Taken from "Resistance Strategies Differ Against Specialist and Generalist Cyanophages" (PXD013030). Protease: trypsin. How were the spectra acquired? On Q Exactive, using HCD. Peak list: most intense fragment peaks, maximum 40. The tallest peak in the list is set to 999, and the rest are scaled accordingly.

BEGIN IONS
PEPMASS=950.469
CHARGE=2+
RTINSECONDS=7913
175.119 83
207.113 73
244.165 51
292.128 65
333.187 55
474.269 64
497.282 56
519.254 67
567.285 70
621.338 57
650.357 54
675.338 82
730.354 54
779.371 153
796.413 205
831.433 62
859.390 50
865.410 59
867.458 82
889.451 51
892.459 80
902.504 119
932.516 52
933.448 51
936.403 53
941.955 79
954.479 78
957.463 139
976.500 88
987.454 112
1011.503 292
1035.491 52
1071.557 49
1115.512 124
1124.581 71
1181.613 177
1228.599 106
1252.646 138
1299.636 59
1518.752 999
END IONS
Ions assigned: 497.282: y5, 796.413: y8, 867.458: y9, 954.479: y10, 1011.503: y11, 1124.581: y12, 1181.613: y13, 1252.646: y14, 865.410: y18++, 519.254: b5, 889.451: b9, 941.955: precursor-NH3++
Candidate: GIFSNEAGLGSAPMAHAAAK [99%]
PTMs: none
Formula: C82H130N24O26S
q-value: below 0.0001